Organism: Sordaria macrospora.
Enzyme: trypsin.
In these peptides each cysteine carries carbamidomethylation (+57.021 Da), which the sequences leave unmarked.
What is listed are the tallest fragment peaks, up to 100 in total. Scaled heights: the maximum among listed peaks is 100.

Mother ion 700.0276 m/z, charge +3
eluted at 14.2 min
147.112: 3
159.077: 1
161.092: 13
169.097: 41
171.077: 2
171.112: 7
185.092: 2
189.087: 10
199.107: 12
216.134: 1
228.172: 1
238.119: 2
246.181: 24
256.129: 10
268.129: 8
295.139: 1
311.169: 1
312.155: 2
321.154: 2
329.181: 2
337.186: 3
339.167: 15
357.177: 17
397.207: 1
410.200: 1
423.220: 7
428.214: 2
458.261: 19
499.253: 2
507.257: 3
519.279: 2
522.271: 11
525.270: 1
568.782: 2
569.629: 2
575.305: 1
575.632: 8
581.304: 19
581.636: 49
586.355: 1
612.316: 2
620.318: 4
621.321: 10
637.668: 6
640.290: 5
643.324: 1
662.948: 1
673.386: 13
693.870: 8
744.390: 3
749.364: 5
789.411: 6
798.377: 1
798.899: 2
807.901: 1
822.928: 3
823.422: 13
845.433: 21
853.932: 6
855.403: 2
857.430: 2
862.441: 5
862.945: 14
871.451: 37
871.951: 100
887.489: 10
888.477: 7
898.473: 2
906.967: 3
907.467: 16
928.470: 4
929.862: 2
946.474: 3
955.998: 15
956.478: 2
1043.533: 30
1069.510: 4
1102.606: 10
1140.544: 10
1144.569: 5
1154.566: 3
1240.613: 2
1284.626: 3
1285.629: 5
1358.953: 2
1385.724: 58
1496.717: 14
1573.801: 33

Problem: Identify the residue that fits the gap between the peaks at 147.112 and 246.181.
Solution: The distance between the peaks is 99.069, which fits the residue mass of valine (V), 99.068.

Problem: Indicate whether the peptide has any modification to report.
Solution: No, nothing to report.

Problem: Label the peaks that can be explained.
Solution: 147.112 [y1] | 246.181 [y2] | 458.261 [y4] | 586.355 [y5] | 673.386 [y6] | 887.489 [y8] | 1102.606 [y10] | 1385.724 [y13] | 1573.801 [y15] | 822.928 [y16(2+)] | 871.451 [y17(2+)] | 906.967 [y18(2+)] | 189.087 [b2] | 357.177 [b4] | 525.270 [b6] | 228.172 [y2-H2O] | 862.441 [y17-H2O(2+)] | 862.945 [y17-NH3(2+)] | 171.077 [b2-H2O] | 268.129 [b3-H2O] | 339.167 [b4-H2O] | 507.257 [b6-H2O] | 161.092 [a2] | 329.181 [a4] | 238.119 [internal SPA-H2O] | 256.129 [internal SPA] | 312.155 [internal PDV] | 337.186 [internal PAPA] | 428.214 [internal DSKP] | 499.253 [internal PADSK]

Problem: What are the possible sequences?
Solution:
  TSPAPASTPADSKVDSKPDVK (prob. 0.99)

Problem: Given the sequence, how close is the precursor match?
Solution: Theoretical m/z 700.0269; mass error +0.9 ppm.

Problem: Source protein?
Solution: LsmAD domain-containing protein (SMACR_04147, A0A8S8ZR90), residues 232 to 252.

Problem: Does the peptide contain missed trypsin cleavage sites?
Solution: 1 altogether: after K13.